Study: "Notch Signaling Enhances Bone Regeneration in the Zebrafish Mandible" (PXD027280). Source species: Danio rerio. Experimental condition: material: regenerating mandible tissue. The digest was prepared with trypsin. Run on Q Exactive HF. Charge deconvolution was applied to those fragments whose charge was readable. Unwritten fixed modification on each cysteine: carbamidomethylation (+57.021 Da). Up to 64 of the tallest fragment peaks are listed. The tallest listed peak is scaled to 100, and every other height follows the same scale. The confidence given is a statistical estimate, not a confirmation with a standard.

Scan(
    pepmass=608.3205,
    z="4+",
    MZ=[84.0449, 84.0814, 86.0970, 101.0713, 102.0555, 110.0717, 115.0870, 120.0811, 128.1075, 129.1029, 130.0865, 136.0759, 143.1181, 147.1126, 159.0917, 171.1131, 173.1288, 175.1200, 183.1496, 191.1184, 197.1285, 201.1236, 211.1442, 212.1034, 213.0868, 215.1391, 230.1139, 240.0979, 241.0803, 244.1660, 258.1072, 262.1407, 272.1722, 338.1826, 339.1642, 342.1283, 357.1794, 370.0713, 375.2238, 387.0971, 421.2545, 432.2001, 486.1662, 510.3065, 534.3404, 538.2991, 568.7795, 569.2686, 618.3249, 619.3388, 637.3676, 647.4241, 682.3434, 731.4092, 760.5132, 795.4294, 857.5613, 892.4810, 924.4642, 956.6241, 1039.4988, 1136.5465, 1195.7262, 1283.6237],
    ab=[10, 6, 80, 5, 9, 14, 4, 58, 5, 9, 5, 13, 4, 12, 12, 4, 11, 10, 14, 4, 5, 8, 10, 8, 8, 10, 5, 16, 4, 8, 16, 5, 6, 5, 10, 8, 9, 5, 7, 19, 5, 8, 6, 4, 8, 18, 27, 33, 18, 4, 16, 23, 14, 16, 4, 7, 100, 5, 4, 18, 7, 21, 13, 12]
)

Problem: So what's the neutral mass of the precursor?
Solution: First m/z − 1.00728, then × 4: 2429.253 Da.

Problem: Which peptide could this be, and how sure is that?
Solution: VTSIHVPTGLAAFPDELLHCPR (99%)

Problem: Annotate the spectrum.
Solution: 86.10 immonium L/I, 120.08 immonium F, 569.27 y4+, 568.78 y9++, 1136.55 y9+, 538.30 b5+, 637.37 b6+, 682.34 y5+, 110.07 immonium H, 1283.62 y10+, 173.13 a2+, 175.12 y1+, 84.04 immonium E-H2O, 102.06 immonium E, 213.09 internal-PD, 201.12 b2+, 342.13 internal-PDE, 432.20 y3+, 1039.50 y8+, 795.43 y6+, 272.17 y2+, 338.18 internal-SIH, 197.13 internal-VP, 892.48 b9+, 924.46 y7+, 143.12 internal-GL-CO, 510.31 a5+, 171.11 internal-GL